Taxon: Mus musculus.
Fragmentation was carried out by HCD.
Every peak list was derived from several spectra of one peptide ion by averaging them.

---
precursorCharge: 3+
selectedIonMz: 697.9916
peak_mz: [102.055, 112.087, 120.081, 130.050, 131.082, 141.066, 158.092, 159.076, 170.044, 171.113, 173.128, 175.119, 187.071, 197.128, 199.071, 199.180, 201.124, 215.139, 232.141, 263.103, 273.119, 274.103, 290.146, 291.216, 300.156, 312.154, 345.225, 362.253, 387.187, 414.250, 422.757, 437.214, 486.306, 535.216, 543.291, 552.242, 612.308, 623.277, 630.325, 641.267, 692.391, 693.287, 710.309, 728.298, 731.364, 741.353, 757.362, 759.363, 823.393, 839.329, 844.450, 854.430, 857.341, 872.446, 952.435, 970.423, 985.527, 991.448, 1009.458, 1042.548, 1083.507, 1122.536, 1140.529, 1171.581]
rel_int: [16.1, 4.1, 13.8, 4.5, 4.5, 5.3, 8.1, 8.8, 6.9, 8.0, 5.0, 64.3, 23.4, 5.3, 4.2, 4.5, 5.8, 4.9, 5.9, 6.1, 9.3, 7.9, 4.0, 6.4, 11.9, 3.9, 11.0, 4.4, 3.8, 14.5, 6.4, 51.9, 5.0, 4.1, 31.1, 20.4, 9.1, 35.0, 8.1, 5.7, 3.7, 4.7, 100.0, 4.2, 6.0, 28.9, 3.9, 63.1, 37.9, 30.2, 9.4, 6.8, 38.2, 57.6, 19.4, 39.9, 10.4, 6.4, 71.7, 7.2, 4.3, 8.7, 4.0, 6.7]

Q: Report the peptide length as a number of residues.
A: Number of residues: 17.

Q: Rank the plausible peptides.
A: [iTRAQ4plex]-SLS[Phospho]ESELIGELSADFDR (confidence 98%)

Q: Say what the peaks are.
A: 102.06 [Imm-E] | 112.09 [Imm-R-NH3] | 120.08 [Imm-F] | 131.08 [int(SA-CO)] | 141.07 [int(SA-H2O)] | 158.09 [y(1)-NH3+] | 159.08 [int(SA)] | 171.11 [int(IG)] | 173.13 [int(LS-CO)] | 175.12 [y(1)+] | 187.07 [int(GE)] | 201.12 [int(LS)] | 232.14 [b(1)+] | 263.10 [int(DF)] | 273.12 [y(2)-NH3+] | 274.10 [int(SAD)] | 290.15 [y(2)+] | 300.16 [int(IGE)] | 345.23 [b(2)+] | 387.19 [int(GELS)] | 414.25 [b(3)-H3PO4+] | 437.21 [y(3)+] | 535.22 [y(4)-NH3+] | 543.29 [b(4)-H3PO4+] | 552.24 [y(4)+] | 623.28 [y(5)+] | 630.33 [b(5)-H3PO4+] | 641.27 [b(4)+] | 693.29 [y(6)-NH3+] | 710.31 [y(6)+] | 728.30 [b(5)+] | 759.36 [b(6)-H3PO4+] | 823.39 [y(7)+] | 839.33 [b(6)-H2O+] | 857.34 [b(6)+] | 872.45 [b(7)-H3PO4+] | 952.44 [y(8)+] | 970.42 [b(7)+] | 985.53 [b(8)-H3PO4+] | 991.45 [y(9)-H2O+] | 1009.46 [y(9)+] | 1042.55 [b(9)-H3PO4+] | 1083.51 [b(8)+] | 1122.54 [y(10)+] | 1140.53 [b(9)+]